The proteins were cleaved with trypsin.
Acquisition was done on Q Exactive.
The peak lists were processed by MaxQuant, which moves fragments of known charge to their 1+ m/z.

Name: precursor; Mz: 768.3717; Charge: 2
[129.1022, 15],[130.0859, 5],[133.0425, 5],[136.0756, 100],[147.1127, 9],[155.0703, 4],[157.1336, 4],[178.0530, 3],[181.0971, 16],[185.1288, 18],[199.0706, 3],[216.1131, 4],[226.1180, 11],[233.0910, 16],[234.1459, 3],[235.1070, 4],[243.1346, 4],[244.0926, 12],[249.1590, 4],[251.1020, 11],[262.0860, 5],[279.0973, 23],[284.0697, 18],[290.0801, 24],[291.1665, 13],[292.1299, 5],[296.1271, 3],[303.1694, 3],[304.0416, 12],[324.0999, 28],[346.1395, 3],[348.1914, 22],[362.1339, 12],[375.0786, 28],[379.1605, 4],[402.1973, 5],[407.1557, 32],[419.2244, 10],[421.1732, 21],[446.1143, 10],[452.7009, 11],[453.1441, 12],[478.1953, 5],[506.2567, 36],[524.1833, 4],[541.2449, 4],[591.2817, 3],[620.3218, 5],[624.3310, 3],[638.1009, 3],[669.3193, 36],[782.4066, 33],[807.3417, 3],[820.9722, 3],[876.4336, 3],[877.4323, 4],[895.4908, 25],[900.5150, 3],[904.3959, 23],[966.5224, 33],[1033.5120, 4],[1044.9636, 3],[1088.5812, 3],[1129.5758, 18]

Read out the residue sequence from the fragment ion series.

The precursor at m/z 768.3717, charge 2+, has a neutral mass of 1534.729 Da.

y-ion series, C-terminus onward, starting at 19.018 (water plus a proton):
y1 147.1127: +128.0949 = K
y2 234.1459: +87.0332 = S
y3 291.1665: +57.0206 = G
y4 419.2244: +128.0579 = Q
y5 506.2567: +87.0323 = S
y6 669.3193: +163.0626 = Y
y7 782.4066: +113.0873 = L/I
y8 895.4908: +113.0842 = L/I
y9 966.5224: +71.0316 = A
Remaining mass between the last y ion and MH+: 569.21 = residues left unassigned

b ions, from the N-terminus, starting at a proton (1.007):
b2 279.0973: +278.0900 = maybe D + Y, or F + M, or M + M(+15.99); order not shown
b3 407.1557: +128.0584 = Q

Across the two ladders, b 407.1557 to the complement of y 966.5224: 163.07 = Y

Sequence with mass gaps: [278.0900]QYALLYSQGSK. Read L as L or I.

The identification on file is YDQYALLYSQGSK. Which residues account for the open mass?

278.0900 Da is YD, whose residues add up to 278.090.
Its calculated mass is 1534.730 Da, and the precursor gives 1534.729.

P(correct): 99%
Peak identities: {"129.1022": "y1-H2O+", "130.0859": "y1-NH3+", "136.0756": "imm(Y)", "147.1127": "y1+", "157.1336": "internal-AL-CO", "185.1288": "internal-AL", "234.1459": "y2+", "235.1070": "internal-YA", "244.0926": "internal-DQ", "251.1020": "a2+", "279.0973": "b2+", "291.1665": "y3+", "292.1299": "internal-QY", "348.1914": "internal-YAL", "379.1605": "a3+", "402.1973": "y4-NH3+", "407.1557": "b3+", "419.2244": "y4+", "478.1953": "internal-DQYA", "506.2567": "y5+", "620.3218": "y11-H2O++", "669.3193": "y6+", "782.4066": "y7+", "895.4908": "y8+", "966.5224": "y9+"}